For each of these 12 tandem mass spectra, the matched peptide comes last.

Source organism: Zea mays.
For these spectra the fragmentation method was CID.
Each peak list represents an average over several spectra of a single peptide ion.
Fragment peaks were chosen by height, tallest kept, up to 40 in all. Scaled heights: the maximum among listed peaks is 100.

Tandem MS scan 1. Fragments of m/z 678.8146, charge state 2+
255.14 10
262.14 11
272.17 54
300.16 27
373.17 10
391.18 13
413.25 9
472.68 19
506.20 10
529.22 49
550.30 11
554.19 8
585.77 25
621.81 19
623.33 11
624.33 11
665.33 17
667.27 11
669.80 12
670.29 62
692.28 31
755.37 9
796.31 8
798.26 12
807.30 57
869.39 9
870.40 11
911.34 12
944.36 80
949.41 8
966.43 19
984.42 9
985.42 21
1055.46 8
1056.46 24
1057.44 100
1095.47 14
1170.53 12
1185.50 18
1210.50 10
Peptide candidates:
- WILHDWDEDK: almost certain, 99%
Backbone bonds with an ion: 9 of 9
Identified fragments: 262.14 (y2), 272.17 (a2), 300.16 (b2), 373.17 (y3-H2O), 391.18 (y3), 413.25 (b3), 472.68 (y7++), 506.20 (y4), 529.22 (y8++), 550.30 (b4), 554.19 (int(HDWD)), 585.77 (y9++), 665.33 (b5), 669.80 (precursor-H2O++), 670.29 (precursor-NH3++), 692.28 (y5), 807.30 (y6), 944.36 (y7), 966.43 (b7), 1057.44 (y8), 1095.47 (b8), 1170.53 (y9), 1210.50 (b9)

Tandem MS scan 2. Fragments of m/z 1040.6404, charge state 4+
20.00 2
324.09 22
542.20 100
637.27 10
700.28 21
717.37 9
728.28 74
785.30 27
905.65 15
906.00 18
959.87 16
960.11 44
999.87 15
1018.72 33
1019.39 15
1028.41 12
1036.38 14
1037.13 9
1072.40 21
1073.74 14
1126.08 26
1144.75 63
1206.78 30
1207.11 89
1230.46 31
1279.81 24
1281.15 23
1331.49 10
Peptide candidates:
- YC[Carbamidomethyl]FAWGC[Carbamidomethyl]C[Carbamidomethyl]PLEGATC[Carbamidomethyl]C[Carbamidomethyl]DDHYSC[Carbamidomethyl]C[Carbamidomethyl]PHDYPVC[Carbamidomethyl]N[Deamidated]VK: highly likely, 90%
Backbone bonds with an ion: 9 of 32
Identified fragments: 324.09 (b2), 542.20 (b4), 700.28 (a5), 717.37 (y6), 728.28 (b5), 785.30 (b6), 906.00 (y22+++), 959.87 (y15-H2O++), 999.87 (y32++++), 1036.38 (precursor-NH3++++), 1072.40 (y26+++), 1144.75 (y28+++), 1206.78 (y29+++), 1207.11 (y29+++ isotope), 1230.46 (y30+++)

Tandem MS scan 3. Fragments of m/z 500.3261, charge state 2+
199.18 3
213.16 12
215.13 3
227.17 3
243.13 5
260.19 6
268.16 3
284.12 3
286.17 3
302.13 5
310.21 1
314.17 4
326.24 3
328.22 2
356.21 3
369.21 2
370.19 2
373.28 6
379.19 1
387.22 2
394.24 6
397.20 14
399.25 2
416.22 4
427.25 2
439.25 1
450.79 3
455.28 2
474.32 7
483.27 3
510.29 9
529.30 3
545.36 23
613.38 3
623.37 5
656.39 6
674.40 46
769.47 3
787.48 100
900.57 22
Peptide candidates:
- VLLEATLLK: almost certain, 99%
Backbone bonds with an ion: 7 of 8
Identified fragments: 199.18 (int(LL-CO)), 213.16 (b2), 215.13 (int(TL)), 227.17 (int(LL)), 243.13 (int(LE)), 260.19 (y2), 268.16 (int(ATL-H2O)), 284.12 (int(EAT-H2O)), 286.17 (int(ATL)), 302.13 (int(EAT)), 310.21 (int(TLL-H2O)), 314.17 (int(LEA)), 326.24 (b3), 328.22 (int(TLL)), 356.21 (int(LLE)), 373.28 (y3), 394.24 (y7++), 399.25 (int(ATLL)), 427.25 (int(LLEA)), 450.79 (y8++), 455.28 (b4), 474.32 (y4), 545.36 (y5), 656.39 (y6-H2O), 674.40 (y6), 769.47 (y7-H2O), 787.48 (y7), 900.57 (y8)

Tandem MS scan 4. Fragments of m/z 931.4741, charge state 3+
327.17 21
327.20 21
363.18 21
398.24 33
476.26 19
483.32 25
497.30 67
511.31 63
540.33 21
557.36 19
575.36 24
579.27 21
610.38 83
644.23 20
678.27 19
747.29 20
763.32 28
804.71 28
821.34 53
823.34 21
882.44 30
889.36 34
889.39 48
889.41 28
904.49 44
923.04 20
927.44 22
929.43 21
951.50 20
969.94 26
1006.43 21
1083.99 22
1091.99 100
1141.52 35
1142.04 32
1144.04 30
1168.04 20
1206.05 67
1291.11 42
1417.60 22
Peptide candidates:
- VIGLQVPIDVLEVDGVYYGFSGC[Carbamidomethyl]HR: highly likely, 90%
Backbone bonds with an ion: 6 of 24
Identified fragments: 483.32 (a5), 511.31 (b5), 610.38 (b6), 763.32 (y6), 823.34 (y14++), 929.43 (y16++), 1091.99 (y19++), 1141.52 (y20++), 1142.04 (y20++ isotope), 1417.60 (y12)

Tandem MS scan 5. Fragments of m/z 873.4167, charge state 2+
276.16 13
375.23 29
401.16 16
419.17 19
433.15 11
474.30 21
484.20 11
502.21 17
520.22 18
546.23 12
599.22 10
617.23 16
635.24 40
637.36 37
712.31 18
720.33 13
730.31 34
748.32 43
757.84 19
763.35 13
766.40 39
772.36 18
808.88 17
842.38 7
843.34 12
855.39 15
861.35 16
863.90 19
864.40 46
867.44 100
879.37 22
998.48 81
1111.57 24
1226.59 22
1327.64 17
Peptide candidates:
- TTSETDLMTEYVVTR: almost certain, 99%
Backbone bonds with an ion: 11 of 14
Identified fragments: 276.16 (y2), 375.23 (y3), 401.16 (b4-H2O), 419.17 (b4), 433.15 (int(SETD)), 474.30 (y4), 502.21 (b5-H2O), 520.22 (b5), 617.23 (b6-H2O), 635.24 (b6), 637.36 (y5), 720.33 (y12-NH3++), 730.31 (b7-H2O), 748.32 (b7), 763.35 (y13-H2O++), 766.40 (y6), 772.36 (y13++), 861.35 (b8-H2O), 864.40 (precursor-H2O++), 867.44 (y7), 879.37 (b8), 998.48 (y8), 1111.57 (y9), 1226.59 (y10), 1327.64 (y11)

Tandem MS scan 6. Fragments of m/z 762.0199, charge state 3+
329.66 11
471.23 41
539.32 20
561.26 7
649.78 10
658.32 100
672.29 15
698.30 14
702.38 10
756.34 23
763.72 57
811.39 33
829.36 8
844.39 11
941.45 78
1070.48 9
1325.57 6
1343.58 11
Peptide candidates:
- VPEEGWIMQDGTPWPGNNTR: highly likely, 90%
Backbone bonds with an ion: 7 of 19
Identified fragments: 329.66 (y6++), 471.23 (y8++), 561.26 (y5), 658.32 (y6), 698.30 (b6), 756.34 (precursor-NH3+++), 811.39 (b7), 844.39 (y7), 941.45 (y8), 1070.48 (b9), 1325.57 (b12-H2O), 1343.58 (b12)

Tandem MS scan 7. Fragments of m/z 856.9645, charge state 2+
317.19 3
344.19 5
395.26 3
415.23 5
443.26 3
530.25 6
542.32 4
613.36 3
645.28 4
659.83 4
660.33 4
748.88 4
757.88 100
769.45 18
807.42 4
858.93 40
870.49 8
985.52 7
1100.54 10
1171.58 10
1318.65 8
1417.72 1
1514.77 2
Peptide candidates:
- VVPVFADDTPELLAAR: almost certain, 99%
Backbone bonds with an ion: 10 of 15
Identified fragments: 317.19 (y3), 344.19 (int(PVF)), 395.26 (b4), 415.23 (int(PVFA)), 443.26 (int(VPVF)), 530.25 (int(PVFAD)), 542.32 (b5), 613.36 (b6), 645.28 (int(PVFADD)), 659.83 (y12++), 660.33 (y12++ isotope), 748.88 (y14-H2O++), 757.88 (y14++), 769.45 (y7), 807.42 (y15++), 870.49 (y8), 985.52 (y9), 1100.54 (y10), 1171.58 (y11), 1318.65 (y12), 1417.72 (y13), 1514.77 (y14)

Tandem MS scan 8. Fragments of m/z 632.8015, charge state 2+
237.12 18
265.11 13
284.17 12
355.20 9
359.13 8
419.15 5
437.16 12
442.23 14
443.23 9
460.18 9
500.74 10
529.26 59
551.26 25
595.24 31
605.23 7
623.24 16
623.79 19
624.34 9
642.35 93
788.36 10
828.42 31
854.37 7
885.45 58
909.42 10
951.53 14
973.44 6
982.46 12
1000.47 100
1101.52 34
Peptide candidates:
- YTDGWLSSAHK: almost certain, 99%
Backbone bonds with an ion: 9 of 10
Identified fragments: 237.12 (a2), 265.11 (b2), 284.17 (y2), 355.20 (y3), 359.13 (int(DGW)), 419.15 (b4-H2O), 437.16 (b4), 442.23 (y4), 443.23 (y4 isotope), 460.18 (int(TDGW)), 500.74 (y9++), 529.26 (y5), 551.26 (y10++), 595.24 (a5), 605.23 (b5-H2O), 623.24 (b5), 623.79 (precursor-H2O++), 624.34 (y6-H2O), 642.35 (y6), 828.42 (y7), 885.45 (y8), 982.46 (y9-H2O), 1000.47 (y9), 1101.52 (y10)

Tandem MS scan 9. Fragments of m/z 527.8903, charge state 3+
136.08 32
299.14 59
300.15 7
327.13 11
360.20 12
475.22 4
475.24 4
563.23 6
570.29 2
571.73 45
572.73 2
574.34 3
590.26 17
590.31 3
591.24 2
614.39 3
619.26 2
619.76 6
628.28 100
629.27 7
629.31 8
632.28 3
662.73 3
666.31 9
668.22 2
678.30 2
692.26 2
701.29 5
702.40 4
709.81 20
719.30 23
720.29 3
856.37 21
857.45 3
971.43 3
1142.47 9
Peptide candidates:
- YYLGNDHEDDGGAR: almost certain, 99%
Backbone bonds with an ion: 7 of 13
Identified fragments: 136.08 (a1), 299.14 (a2), 327.13 (b2), 360.20 (y4), 563.23 (y11-NH3++), 571.73 (y11++), 590.26 (y6), 619.76 (y12-NH3++), 628.28 (y12++), 701.29 (y7-H2O), 709.81 (y13++), 719.30 (y7), 720.29 (y7 isotope), 856.37 (y8), 1142.47 (y11)

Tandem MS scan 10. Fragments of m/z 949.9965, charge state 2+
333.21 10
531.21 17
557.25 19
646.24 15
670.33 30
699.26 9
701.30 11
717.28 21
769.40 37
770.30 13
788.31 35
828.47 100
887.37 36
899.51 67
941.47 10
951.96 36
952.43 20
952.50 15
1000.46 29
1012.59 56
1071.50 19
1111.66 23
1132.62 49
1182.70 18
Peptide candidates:
- WSEQDAAVLAPGDIISVK: highly likely, 90%
Backbone bonds with an ion: 8 of 17
Identified fragments: 333.21 (y3), 531.21 (b4), 646.24 (b5), 699.26 (b6-H2O), 717.28 (b6), 770.30 (b7-H2O), 788.31 (b7), 828.47 (y8), 887.37 (b8), 899.51 (y9), 941.47 (precursor-NH3++), 1000.46 (b9), 1012.59 (y10), 1071.50 (b10), 1111.66 (y11), 1182.70 (y12)

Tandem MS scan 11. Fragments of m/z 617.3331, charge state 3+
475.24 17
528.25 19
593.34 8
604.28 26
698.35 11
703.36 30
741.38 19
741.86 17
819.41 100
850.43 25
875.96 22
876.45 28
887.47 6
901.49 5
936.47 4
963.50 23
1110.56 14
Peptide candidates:
- VIGVSHFFLFVEGEAAK: almost certain, 99%
Backbone bonds with an ion: 10 of 16
Identified fragments: 475.24 (y5), 593.34 (b6), 604.28 (y6), 703.36 (y7), 741.38 (y13++), 819.41 (y15++), 850.43 (y8), 875.96 (y16++), 876.45 (y16++ isotope), 887.47 (b8), 963.50 (y9), 1110.56 (y10)

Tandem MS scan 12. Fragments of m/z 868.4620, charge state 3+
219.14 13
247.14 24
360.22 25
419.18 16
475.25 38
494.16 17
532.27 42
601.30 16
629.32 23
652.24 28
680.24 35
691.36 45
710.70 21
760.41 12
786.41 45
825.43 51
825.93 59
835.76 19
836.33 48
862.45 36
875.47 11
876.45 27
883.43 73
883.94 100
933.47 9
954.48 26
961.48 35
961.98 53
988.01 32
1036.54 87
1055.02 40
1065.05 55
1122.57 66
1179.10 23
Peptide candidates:
- VFLDGPPEVPLDSIQVHLANVESK: highly likely, 90%
Backbone bonds with an ion: 7 of 23
Identified fragments: 219.14 (a2), 247.14 (b2), 360.22 (b3), 475.25 (b4), 532.27 (b5), 629.32 (b6), 760.41 (y7), 786.41 (y22+++), 825.43 (y15++), 825.93 (y15++ isotope), 862.45 (precursor-H2O+++), 954.48 (b9), 988.01 (y18++), 1036.54 (y19++), 1065.05 (y20++), 1122.57 (y21++), 1179.10 (y22++)